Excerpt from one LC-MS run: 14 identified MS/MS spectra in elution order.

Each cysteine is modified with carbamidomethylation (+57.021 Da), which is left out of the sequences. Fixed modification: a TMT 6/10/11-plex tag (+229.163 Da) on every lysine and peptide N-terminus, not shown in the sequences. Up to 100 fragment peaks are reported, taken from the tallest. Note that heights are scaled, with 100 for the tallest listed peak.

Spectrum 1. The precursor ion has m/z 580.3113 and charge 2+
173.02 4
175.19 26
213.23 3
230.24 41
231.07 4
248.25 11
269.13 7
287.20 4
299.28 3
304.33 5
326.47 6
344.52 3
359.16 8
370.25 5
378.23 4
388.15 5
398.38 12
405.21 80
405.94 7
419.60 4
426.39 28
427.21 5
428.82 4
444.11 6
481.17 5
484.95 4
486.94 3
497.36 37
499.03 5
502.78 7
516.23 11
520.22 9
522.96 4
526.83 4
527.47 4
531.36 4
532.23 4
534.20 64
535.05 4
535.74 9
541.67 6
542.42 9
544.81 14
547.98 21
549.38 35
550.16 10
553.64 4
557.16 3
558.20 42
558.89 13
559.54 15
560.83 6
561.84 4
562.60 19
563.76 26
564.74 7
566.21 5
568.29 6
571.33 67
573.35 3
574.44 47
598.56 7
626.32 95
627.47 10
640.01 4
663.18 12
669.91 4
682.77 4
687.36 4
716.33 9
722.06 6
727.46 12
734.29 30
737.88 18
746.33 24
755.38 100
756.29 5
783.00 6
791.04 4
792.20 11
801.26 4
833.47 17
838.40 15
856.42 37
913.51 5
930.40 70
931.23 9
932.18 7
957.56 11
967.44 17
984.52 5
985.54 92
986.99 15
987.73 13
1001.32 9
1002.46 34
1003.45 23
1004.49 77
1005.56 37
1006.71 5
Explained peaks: 175.19 y1 | 405.21 y3 | 534.20 y4 | 663.18 y5 | 734.29 y6 | 833.47 y7 | 426.39 b2 | 497.36 b3 | 626.32 b4 | 755.38 b5 | 856.42 b6 | 985.54 b7 | 287.20 y2-NH3 | 388.15 y3-NH3 | 516.23 y4-H2O | 716.33 y6-H2O | 838.40 b6-H2O | 967.44 b7-H2O | 299.28 a1 | 398.38 a2 | 571.33 precursor-H2O^2 | 427.21 b2+i | 535.05 y4+i | 627.47 b4+i | 756.29 b5+i
Putative IDs:
1. PVAEETER [firm, 99%]

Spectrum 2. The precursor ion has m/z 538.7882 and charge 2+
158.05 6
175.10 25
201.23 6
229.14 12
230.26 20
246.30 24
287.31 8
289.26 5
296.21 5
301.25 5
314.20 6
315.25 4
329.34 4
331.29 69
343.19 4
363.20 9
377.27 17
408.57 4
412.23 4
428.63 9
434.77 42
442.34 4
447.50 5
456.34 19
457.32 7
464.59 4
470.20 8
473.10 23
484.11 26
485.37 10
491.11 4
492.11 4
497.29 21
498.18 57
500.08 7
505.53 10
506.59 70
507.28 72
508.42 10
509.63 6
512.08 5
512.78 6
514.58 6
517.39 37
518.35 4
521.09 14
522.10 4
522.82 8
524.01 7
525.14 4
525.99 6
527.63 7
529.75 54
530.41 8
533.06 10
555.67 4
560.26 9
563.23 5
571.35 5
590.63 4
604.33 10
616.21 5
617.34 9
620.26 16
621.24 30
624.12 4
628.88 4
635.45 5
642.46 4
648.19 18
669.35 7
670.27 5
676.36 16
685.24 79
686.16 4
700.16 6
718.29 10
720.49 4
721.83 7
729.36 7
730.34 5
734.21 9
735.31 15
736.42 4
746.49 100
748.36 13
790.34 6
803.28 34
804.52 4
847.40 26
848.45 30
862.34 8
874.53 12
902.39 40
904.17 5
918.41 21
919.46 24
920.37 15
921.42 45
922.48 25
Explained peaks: 175.10 y1 | 331.29 y3 | 517.39 y5 | 604.33 y6 | 790.34 y7 | 287.31 b1 | 473.10 b2 | 560.26 b3 | 617.34 b4 | 746.49 b5 | 803.28 b6 | 902.39 b7 | 158.05 y1-NH3 | 314.20 y3-NH3 | 529.75 precursor-H2O^2 | 518.35 y5+i
Putative IDs:
1. GWSGEGVR [firm, 99%]

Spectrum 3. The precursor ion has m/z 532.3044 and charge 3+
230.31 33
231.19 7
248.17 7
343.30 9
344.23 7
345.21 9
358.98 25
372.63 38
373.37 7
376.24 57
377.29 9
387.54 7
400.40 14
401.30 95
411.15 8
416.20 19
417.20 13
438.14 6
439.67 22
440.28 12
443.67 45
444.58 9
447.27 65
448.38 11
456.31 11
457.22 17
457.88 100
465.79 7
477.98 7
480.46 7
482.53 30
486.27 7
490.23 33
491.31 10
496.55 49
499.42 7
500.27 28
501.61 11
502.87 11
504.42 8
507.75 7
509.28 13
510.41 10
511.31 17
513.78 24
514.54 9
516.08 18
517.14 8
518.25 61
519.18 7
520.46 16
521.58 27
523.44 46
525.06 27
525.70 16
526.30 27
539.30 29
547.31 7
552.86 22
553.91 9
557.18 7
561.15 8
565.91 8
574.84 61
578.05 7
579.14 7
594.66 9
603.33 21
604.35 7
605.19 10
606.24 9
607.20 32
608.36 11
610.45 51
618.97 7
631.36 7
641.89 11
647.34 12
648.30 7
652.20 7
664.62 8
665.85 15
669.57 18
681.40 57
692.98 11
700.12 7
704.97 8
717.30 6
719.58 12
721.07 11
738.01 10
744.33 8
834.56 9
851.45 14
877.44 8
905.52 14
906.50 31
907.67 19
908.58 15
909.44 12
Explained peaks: 376.24 y1 | 447.27 y2 | 518.25 y3 | 681.40 y4 | 851.45 y6 | 345.21 b1 | 607.20 b3 | 744.33 b4 | 372.63 b4^2 | 401.30 b5^2 | 457.88 b6^2 | 539.30 b7^2 | 574.84 b8^2 | 610.45 b9^2 | 500.27 y3-H2O | 490.23 b2-H2O | 377.29 y1+i | 448.38 y2+i | 491.31 b2-H2O+i | 519.18 y3+i | 608.36 b3+i
Putative IDs:
1. N(deam)YVHGLYAAK [good, 95%]

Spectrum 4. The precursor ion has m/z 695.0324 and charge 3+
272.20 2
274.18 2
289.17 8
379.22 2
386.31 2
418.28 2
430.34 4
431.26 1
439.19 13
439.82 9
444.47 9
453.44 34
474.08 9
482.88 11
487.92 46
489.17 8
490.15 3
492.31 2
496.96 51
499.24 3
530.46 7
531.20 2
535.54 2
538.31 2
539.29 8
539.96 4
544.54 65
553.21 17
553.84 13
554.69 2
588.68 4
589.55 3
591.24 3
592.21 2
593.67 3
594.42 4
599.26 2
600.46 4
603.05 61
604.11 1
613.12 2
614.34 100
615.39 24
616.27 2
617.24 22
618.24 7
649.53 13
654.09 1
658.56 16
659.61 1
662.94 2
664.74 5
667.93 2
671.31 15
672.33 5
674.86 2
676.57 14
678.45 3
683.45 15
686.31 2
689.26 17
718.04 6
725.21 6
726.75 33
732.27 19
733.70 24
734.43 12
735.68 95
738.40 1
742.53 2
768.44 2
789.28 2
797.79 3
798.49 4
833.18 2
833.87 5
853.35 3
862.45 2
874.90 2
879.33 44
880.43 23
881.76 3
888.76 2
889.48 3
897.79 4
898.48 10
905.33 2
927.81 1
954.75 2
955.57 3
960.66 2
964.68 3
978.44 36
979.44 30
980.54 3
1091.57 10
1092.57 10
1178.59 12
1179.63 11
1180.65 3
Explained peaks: 289.17 y2 | 418.28 y3 | 489.17 y4 | 617.24 y5 | 732.27 y6 | 879.33 y7 | 978.44 y8 | 1091.57 y9 | 1178.59 y10 | 658.56 y11^2 | 439.19 y11^3 | 735.68 y13^2 | 386.31 b2 | 499.24 b3 | 614.34 b4 | 671.31 b5 | 768.44 b6 | 453.44 b7^2 | 496.96 b8^2 | 553.21 b9^2 | 603.05 b10^2 | 676.57 b11^2 | 733.70 b12^2 | 797.79 b13^2 | 599.26 y5-H2O | 487.92 b8-H2O^2 | 544.54 b9-H2O^2 | 689.26 precursor-H2O^3 | 490.15 y4+i | 615.39 b4+i | 618.24 y5+i | 672.33 b5+i | 880.43 y7+i | 1179.63 y10+i
Putative IDs:
1. GVIDGPHSIVFDQAENR [firm, 99%]

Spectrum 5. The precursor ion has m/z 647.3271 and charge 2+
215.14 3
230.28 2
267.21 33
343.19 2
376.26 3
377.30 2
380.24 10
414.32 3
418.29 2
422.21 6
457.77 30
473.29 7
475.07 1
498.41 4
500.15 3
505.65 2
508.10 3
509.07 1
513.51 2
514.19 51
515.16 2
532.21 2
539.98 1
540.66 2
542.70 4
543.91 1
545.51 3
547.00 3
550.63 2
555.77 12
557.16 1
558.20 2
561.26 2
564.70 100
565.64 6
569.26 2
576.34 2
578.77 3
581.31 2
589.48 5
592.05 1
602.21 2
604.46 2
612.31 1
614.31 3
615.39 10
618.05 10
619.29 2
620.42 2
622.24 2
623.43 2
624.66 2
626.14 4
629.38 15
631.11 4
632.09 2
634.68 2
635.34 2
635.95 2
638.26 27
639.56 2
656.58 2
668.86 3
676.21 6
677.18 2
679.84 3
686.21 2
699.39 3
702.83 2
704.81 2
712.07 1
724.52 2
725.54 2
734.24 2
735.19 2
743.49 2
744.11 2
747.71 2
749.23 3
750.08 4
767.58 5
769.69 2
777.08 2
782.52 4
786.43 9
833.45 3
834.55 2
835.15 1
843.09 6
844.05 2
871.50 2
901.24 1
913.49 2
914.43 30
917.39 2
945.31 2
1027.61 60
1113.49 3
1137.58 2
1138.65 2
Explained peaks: 267.21 y2 | 380.24 y3 | 618.05 b3 | 786.43 b5 | 914.43 b7 | 1027.61 b8 | 638.26 precursor-H2O^2
Putative IDs:
1. NNCPAGAITF [firm, 99%]

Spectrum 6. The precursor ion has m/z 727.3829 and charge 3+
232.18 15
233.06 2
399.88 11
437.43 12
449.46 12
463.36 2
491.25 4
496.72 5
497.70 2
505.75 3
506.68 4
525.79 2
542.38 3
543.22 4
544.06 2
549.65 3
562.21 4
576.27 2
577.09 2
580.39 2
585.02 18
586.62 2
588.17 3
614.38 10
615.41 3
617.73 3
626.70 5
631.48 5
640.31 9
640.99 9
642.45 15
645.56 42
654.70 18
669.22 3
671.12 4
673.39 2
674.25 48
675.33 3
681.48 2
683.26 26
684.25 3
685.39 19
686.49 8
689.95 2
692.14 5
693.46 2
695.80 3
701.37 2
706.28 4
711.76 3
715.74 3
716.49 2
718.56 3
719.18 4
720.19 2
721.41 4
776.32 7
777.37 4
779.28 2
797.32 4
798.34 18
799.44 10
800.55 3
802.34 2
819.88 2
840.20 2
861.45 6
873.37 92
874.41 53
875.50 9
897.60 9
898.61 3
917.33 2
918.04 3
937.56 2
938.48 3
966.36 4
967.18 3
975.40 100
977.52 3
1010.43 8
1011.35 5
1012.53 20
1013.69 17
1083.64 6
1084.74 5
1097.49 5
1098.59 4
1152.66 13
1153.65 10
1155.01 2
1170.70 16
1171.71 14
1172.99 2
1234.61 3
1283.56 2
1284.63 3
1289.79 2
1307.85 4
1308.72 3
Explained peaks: 232.18 y2 | 776.32 y7 | 873.37 y8 | 437.43 y8^2 | 1010.43 y9 | 505.75 y9^2 | 1097.49 y10 | 585.02 y11^2 | 1283.56 y12 | 642.45 y12^2 | 543.22 b3 | 614.38 b4 | 685.39 b5 | 798.34 b6 | 399.88 b6^2 | 897.60 b7 | 449.46 b7^2 | 1012.53 b8 | 1083.64 b9 | 542.38 b9^2 | 1170.70 b10 | 1307.85 b11 | 654.70 b11^2 | 975.40 b17^2 | 1152.66 b10-H2O | 645.56 b11-H2O^2 | 683.26 y13-NH3^2 or y13-H2O^2 | 544.06 b3+i | 615.41 b4+i | 686.49 b5+i | 777.37 y7+i | 799.44 b6+i | 874.41 y8+i | 898.61 b7+i | 1011.35 y9+i | 1084.74 b9+i | 1153.65 b10-H2O+i | 1171.71 b10+i | 1308.72 b11+i
Putative IDs:
1. ALEAALVDASHPGMQLDGR [firm, 99%]

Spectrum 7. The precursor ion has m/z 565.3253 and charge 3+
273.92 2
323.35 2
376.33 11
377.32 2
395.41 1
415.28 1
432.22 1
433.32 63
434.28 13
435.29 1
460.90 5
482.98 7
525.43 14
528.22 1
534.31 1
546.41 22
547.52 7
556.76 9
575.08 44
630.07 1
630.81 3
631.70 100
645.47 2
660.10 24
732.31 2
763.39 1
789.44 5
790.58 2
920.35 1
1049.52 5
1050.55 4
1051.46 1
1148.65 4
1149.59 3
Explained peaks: 376.33 y1 | 433.32 y2 | 546.41 y3 | 273.92 y3^2 | 645.47 y4 | 789.44 b5 | 460.90 b6^2 | 1049.52 b7 | 525.43 b7^2 | 1148.65 b8 | 575.08 b8^2 | 631.70 b9^2 | 660.10 b10^2 | 377.32 y1+i | 434.28 y2+i | 547.52 y3+i | 790.58 b5+i | 1050.55 b7+i | 1149.59 b8+i
Putative IDs:
1. LPYEGMEVIGK [firm, 99%]

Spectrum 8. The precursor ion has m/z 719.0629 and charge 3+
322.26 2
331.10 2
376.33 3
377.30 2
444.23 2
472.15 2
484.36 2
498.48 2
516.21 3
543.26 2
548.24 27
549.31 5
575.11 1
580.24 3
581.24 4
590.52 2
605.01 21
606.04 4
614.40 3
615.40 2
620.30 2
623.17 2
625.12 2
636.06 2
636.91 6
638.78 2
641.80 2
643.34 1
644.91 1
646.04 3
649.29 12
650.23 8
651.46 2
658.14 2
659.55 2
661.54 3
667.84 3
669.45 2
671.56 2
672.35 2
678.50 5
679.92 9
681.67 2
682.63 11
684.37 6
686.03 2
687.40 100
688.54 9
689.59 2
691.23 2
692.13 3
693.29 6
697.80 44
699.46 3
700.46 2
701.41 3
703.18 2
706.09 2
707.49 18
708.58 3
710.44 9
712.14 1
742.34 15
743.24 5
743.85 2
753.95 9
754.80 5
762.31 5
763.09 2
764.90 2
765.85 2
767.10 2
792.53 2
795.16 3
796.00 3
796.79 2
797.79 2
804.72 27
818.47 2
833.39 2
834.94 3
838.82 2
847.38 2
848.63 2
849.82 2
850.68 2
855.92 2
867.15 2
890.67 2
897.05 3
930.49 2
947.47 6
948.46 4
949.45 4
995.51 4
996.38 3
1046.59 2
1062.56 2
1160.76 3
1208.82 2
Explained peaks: 322.26 y2 | 548.24 y4 | 649.29 y5 | 947.47 y8 | 707.49 y13^2 | 543.26 b3 | 614.40 b4 | 742.34 b5 | 995.51 b8 | 605.01 b10^2 | 697.80 b12^2 | 753.95 b13^2 | 804.72 b14^2 | 444.23 a2 | 549.31 y4+i | 743.24 b5+i | 948.46 y8+i | 996.38 b8+i
Putative IDs:
1. ELAAQPGVNVNALTPQ(deam)FR [good, 95%]

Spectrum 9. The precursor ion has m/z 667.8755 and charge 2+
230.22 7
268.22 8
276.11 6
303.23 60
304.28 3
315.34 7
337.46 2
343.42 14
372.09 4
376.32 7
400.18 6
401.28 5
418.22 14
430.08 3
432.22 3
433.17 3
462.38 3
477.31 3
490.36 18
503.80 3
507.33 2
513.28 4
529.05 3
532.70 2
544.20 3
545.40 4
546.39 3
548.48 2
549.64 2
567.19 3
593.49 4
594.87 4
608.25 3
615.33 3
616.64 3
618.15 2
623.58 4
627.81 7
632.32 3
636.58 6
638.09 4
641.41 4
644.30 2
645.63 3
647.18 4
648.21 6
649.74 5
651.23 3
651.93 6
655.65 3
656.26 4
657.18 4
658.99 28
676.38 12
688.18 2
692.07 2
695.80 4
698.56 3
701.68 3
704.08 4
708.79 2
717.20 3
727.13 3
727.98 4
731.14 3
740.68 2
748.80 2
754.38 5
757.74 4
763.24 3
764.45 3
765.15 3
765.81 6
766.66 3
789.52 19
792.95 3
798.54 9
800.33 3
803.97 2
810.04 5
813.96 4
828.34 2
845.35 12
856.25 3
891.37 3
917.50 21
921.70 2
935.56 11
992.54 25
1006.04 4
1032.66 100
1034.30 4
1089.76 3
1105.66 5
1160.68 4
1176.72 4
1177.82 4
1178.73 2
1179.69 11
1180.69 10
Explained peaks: 303.23 y3 | 418.22 y4 | 845.35 y7 | 992.54 y8 | 343.42 b1 | 490.36 b2 | 676.38 b3 | 789.52 b4 | 917.50 b5 | 1032.66 b6 | 1160.68 b8 | 315.34 a1 | 462.38 a2 | 658.99 precursor-H2O^2
Putative IDs:
1. LFWLQN(deam)GAR [firm, 99%]

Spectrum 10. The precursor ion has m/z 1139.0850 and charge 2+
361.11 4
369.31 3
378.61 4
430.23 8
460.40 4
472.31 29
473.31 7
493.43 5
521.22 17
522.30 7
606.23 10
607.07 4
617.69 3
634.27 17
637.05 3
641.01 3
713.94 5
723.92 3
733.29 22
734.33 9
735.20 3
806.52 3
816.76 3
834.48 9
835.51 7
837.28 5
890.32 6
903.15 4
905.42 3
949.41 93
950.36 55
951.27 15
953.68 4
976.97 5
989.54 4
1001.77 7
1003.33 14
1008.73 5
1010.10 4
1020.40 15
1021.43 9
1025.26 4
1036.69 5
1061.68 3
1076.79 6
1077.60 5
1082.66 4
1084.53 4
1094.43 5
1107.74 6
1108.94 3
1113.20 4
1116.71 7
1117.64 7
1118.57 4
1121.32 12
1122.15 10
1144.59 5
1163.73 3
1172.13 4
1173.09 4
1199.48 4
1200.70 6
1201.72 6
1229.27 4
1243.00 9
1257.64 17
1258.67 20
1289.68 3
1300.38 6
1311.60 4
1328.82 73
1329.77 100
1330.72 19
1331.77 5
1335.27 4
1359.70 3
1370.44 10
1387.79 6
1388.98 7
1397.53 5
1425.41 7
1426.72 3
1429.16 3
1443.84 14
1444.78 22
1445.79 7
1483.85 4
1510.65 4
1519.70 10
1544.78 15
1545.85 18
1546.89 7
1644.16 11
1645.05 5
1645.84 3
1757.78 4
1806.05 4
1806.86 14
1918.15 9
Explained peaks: 472.31 y4 | 890.32 y8 | 989.54 y9 | 1200.70 y12 | 1257.64 y13 | 1328.82 y14 | 1443.84 y15 | 1544.78 y16 | 361.11 b1 | 521.22 b2 | 634.27 b3 | 733.29 b4 | 834.48 b5 | 949.41 b6 | 1020.40 b7 | 1387.79 b12 | 1311.60 y14-NH3 | 1426.72 y15-NH3 | 1003.33 b7-NH3 | 1117.64 b9-NH3 | 606.23 a3 | 806.52 a5 | 1359.70 a12 | 473.31 y4+i | 522.30 b2+i | 734.33 b4+i | 950.36 b6+i | 1021.43 b7+i | 1118.57 b9-NH3+i | 1201.72 y12+i | 1545.85 y16+i
Putative IDs:
1. MCIVTN(deam)AGGPGVMATDALIR [firm, 99%]

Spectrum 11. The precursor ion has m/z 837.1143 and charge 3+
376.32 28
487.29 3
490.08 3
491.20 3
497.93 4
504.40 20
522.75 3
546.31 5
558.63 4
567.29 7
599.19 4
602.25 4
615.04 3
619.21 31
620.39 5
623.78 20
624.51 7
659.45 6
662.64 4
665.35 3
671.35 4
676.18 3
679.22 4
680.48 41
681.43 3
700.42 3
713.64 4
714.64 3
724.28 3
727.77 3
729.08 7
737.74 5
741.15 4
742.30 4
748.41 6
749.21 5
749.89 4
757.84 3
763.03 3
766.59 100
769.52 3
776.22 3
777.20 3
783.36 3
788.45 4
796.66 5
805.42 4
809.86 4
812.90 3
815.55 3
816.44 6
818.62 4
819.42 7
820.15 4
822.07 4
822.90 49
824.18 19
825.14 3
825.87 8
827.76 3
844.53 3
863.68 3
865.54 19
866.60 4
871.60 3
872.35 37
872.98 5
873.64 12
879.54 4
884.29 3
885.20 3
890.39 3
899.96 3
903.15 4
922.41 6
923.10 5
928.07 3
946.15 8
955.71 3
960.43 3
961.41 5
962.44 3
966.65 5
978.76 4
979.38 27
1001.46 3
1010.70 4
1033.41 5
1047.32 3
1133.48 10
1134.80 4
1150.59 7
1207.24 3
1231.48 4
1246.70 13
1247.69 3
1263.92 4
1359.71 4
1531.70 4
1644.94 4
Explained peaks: 376.32 y1 | 504.40 y2 | 619.21 y3 | 865.54 y5 | 978.76 y6 | 1150.59 y8 | 659.45 b5 | 788.45 b6 | 1133.48 b9 | 1246.70 b10 | 623.78 b10^2 | 1359.71 b11 | 680.48 b11^2 | 1531.70 b13 | 1644.94 b14 | 822.90 b14^2 | 872.35 b15^2 | 946.15 b16^2 | 748.41 y4-H2O | 766.59 b13^2 or y4 | 620.39 y3+i | 866.60 y5+i | 1247.69 b10+i
Putative IDs:
1. LGGAMEDTELIDGLVFN(deam)QK [good, 90%]
2. LGGAMEDTELIDGLVFNQ(deam)K [speculative, 5%]
The fragments leave the site open.

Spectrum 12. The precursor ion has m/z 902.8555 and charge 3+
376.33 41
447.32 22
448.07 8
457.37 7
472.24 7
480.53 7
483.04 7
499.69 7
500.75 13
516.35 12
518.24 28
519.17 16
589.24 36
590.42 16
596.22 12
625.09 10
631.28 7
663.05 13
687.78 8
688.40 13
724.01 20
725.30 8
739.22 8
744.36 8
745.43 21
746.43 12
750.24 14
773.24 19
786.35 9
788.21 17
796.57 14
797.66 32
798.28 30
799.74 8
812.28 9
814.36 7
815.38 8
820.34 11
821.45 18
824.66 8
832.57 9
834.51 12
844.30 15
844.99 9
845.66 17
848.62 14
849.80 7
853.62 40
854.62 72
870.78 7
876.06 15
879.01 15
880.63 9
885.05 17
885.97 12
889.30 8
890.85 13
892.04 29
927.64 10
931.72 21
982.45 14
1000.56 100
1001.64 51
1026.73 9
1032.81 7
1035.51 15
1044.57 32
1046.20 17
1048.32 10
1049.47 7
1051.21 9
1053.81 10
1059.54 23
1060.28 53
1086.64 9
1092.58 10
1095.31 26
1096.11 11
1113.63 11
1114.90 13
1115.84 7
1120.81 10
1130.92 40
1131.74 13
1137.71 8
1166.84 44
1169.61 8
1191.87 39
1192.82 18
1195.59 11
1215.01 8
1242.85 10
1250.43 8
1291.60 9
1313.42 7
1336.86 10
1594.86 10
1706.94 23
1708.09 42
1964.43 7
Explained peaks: 376.33 y1 | 447.32 y2 | 518.24 y3 | 589.24 y4 | 688.40 y5 | 745.43 y6 | 832.57 y7 | 1000.56 y9 | 500.75 y9^2 | 1113.63 y10 | 1242.85 y11 | 1044.57 b8 | 1191.87 b9 | 797.66 b13^2 | 1706.94 b14 | 853.62 b14^2 | 1059.54 b19^2 | 1095.31 b20^2 | 1130.92 b21^2 | 814.36 y7-H2O | 815.38 y7-NH3 | 472.24 b2-H2O | 724.01 b12-H2O^2 | 844.99 b14-H2O^2 | 931.72 b7 or y17^2 | 590.42 y4+i | 746.43 y6+i | 1001.64 y9+i | 1192.82 b9+i
Putative IDs:
1. LFLGLASLFGSEELPASGVAAAK [firm, 99%]

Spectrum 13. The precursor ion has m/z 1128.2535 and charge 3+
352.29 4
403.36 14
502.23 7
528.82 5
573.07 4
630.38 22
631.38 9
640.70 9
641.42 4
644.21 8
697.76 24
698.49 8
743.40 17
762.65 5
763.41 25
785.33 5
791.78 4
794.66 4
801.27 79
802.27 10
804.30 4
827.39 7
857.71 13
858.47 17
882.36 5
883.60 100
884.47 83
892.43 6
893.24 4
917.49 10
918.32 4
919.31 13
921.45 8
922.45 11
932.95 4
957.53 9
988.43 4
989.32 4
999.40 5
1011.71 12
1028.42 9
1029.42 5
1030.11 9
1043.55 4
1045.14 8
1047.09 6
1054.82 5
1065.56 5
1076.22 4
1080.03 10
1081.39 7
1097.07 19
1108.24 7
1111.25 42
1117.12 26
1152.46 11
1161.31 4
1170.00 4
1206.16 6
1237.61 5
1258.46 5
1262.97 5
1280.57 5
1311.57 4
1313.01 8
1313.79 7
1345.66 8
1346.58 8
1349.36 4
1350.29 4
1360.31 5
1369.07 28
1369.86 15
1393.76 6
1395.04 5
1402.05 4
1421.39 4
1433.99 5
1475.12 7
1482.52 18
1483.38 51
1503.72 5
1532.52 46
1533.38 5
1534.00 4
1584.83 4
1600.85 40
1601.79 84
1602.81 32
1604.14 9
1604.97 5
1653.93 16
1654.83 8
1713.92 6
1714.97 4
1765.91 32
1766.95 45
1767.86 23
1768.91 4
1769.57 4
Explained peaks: 403.36 y3 | 502.23 y4 | 630.38 y5 | 743.40 y6 | 957.53 y8 | 1028.42 y9 | 1345.66 y12 | 1503.72 y14 | 1600.85 y15 | 801.27 y15^2 | 1713.92 y16 | 857.71 y16^2 | 921.45 y17^2 | 804.30 b6 | 917.49 b7 | 988.43 b8 | 1280.57 b10 | 1393.76 b11 | 1604.14 b28^2 | 1011.71 y9-NH3 | 631.38 y5+i | 918.32 b7+i | 1029.42 y9+i | 1346.58 y12+i | 1714.97 y16+i
Putative IDs:
1. LADSMGIAYELM(ox)QLPGTSTEADVIQVVER with an M+1 precursor [good, 85%]

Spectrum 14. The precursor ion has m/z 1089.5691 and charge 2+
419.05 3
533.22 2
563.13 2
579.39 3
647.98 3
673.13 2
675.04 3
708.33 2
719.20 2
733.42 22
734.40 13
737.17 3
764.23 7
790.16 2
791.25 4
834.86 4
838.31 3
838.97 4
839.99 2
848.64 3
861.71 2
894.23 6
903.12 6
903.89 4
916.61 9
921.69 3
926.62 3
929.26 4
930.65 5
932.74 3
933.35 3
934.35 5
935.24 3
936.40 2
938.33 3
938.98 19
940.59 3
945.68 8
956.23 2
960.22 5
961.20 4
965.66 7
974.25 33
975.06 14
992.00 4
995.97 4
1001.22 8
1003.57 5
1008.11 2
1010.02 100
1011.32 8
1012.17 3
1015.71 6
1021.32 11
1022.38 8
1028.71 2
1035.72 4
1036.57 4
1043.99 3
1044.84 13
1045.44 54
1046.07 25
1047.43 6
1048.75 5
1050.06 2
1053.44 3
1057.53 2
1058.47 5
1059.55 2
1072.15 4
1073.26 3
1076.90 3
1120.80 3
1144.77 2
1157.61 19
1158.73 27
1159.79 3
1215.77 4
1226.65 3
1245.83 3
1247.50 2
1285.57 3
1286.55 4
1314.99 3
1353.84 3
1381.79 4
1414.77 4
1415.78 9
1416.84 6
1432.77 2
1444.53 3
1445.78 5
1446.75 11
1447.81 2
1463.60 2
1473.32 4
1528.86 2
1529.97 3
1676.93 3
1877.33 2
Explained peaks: 764.23 y8 | 934.35 y10 | 1021.32 y11 | 1445.78 y15 | 563.13 b3 | 733.42 b5 | 1058.47 b8 | 1157.61 b9 | 1414.77 b12 | 1528.86 b13 | 916.61 y10-H2O | 1226.65 b10-H2O | 734.40 b5+i | 935.24 y10+i | 1022.38 y11+i | 1059.55 b8+i
Putative IDs:
1. GFEGLPDLVSGLNFEAAAAA [good, 90%]

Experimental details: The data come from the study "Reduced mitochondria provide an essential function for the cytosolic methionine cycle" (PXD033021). Organism(s): Paratrimastix pyriformis. Sample conditions: material: cells; tmt channels: differential centrifugation subcellular fractions (LOPIT). Proteins were subjected to digestion with trypsin. Peptides were fragmented with CID and the spectra were recorded on Orbitrap Fusion. Fragment m/z values are accurate only to about 0.5.